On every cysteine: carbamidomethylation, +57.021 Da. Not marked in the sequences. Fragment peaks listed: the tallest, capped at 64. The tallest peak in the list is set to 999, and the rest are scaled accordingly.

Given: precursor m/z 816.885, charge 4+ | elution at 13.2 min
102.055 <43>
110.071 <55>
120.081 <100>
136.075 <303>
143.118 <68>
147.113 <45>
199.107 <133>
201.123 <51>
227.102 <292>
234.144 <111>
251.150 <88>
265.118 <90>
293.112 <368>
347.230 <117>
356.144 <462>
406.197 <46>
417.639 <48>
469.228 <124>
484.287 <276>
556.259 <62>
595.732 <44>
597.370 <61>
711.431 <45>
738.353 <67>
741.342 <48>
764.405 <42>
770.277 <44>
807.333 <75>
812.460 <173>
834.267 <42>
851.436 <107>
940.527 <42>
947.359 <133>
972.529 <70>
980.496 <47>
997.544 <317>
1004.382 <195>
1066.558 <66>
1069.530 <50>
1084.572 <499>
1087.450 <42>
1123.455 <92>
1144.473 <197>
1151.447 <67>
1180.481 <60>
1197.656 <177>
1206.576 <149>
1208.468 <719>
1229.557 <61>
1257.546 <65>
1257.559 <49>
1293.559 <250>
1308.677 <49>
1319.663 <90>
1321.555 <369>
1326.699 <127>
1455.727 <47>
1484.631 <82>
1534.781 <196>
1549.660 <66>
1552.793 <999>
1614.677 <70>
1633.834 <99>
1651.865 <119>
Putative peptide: M(ox)GEDM(ox)HTIGFGIYEVPEELSGQTNIHLSK 99%
Modified residues: oxidation on M1 and oxidation on M5; Formula: C141H218N36O49S2; Calculated monoisotopic mass: 3263.5115 Da; Matched intensity: 87%; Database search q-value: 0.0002; Residues whose order the peaks leave open: M1-T7, Y13-E14, P16-E17, T23-N24
Explained peaks: 102.055 [immonium E]; 110.071 [immonium H]; 120.081 [immonium F]; 136.075 [immonium Y]; 147.113 [y1]; 199.107 [internal PE-CO]; 201.123 [internal LS]; 227.102 [internal PE]; 234.144 [y2]; 251.150 [internal IH]; 265.118 [internal YE-CO]; 293.112 [internal YE]; 347.230 [y3]; 356.144 [internal PEE]; 406.197 [internal IYE]; 417.639 [b7^2]; 469.228 [internal PEEL]; 484.287 [y4]; 556.259 [internal PEELS]; 595.732 [b11-H2O^2]; 597.370 [y5]; 770.277 [b7-CH4SO]; 807.333 [b14^2]; 812.460 [y7]; 834.267 [b7]; 940.527 [y8]; 947.359 [b8]; 997.544 [y9]; 1004.382 [b9]; 1066.558 [y10-H2O]; 1084.572 [y10]; 1087.450 [b10-CH4SO]; 1123.455 [a10]; 1144.473 [b11-CH4SO]; 1151.447 [b10]; 1180.481 [a11]; 1197.656 [y11]; 1208.468 [b11]; 1257.559 [b12-CH4SO]; 1293.559 [a12]; 1308.677 [y12-H2O]; 1321.555 [b12]; 1326.699 [y12]; 1534.781 [y14-H2O]; 1549.660 [b14-CH4SO]; 1552.793 [y14]; 1651.865 [y15]

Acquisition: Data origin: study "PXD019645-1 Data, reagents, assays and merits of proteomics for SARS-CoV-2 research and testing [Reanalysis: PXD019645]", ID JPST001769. Proteolysis was carried out with trypsin. Measurements were performed with Orbitrap Fusion Lumos as the instrument.